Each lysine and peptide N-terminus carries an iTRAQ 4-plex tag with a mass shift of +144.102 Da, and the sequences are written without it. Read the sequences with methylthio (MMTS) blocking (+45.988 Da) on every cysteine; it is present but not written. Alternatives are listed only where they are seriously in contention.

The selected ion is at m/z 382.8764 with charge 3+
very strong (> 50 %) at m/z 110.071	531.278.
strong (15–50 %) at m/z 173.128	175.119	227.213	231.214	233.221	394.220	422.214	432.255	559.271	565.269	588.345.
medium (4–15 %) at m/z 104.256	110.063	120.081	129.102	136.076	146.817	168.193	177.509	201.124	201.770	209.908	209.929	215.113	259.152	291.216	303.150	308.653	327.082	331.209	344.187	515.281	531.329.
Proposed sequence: GGYHGVTVGR (prob. 0.99)
Modifications: only the fixed ones | Elemental formula: C47[13C]3H79N16[15N]O14 | Calculated mass: 1145.6063 Da | Bonds covered: 7 of 9 | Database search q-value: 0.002 | Order taken from the database: G1-G2, V8-G9
Interpreted peaks:
- 110.071: immonium H
- 136.076: immonium Y
- 173.128: internal VT-CO
- 175.119: y1+
- 201.124: internal VT
- 215.113: y2-NH3+
- 259.152: b2+
- 308.653: b5++
- 331.209: y3+
- 394.220: a3+
- 422.214: b3+
- 432.255: y4+
- 531.278: a4+
- 531.329: y5+
- 559.271: b4+
- 588.345: y6+

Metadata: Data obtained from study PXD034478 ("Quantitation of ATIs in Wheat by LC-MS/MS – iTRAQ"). The study's record names Triticum aestivum and Triticum turgidum subsp. durum. The sample: material: wholemeal flour (grain); extract: total extractable protein (50% 1-propanol, Tris-HCl, DTT), tryptic peptides; itraq mix: control cultivar (114, 116) and ATI-silenced line (115, 117). Enzymatic digestion was performed using trypsin. The mass spectrometer used for acquisition was Q Exactive HF.